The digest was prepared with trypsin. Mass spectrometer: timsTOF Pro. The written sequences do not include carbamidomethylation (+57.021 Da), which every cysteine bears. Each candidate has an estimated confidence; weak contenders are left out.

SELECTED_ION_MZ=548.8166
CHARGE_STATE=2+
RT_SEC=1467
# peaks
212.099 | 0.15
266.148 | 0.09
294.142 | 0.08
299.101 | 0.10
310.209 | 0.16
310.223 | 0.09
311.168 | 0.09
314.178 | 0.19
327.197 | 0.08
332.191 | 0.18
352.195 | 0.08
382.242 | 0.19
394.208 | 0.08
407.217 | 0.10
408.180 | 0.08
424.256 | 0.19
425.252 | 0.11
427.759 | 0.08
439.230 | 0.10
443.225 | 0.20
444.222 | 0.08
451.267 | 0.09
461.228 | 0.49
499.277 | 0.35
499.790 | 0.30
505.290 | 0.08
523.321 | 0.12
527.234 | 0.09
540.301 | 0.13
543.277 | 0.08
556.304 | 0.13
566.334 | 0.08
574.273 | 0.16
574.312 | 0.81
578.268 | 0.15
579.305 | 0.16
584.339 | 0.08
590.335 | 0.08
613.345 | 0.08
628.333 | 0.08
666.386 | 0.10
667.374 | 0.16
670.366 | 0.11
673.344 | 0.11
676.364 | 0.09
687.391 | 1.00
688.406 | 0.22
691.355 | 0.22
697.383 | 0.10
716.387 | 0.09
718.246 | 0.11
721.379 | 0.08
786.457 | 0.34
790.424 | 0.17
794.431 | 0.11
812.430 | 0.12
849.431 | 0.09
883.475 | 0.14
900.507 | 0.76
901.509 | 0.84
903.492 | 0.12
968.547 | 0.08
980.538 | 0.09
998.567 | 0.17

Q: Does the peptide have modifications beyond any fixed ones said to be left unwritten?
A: Modifications to report: none.

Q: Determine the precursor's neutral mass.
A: 1095.619 Da, found by subtracting 1.00728 from the m/z and multiplying the difference by 2.

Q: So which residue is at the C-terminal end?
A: Lysine, K.

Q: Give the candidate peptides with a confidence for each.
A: VPNVLLEQGK
Conf.: 0.99

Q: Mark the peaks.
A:
int. PN: 212.099
b3-NH3: 294.142
b3: 311.168
y3-H2O: 314.178
int. NVL: 327.197
y3: 332.191
y4-H2O: 443.225
y4: 461.228
y9++: 499.277
b5: 523.321
p-NH3++: 540.301
y5-H2O: 556.304
y5: 574.312
y6-NH3: 670.366
y6: 687.391
y7: 786.457
y8-NH3: 883.475
y8: 900.507
y8 13C: 901.509
y9-NH3: 980.538

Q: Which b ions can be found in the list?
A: b3 and b5.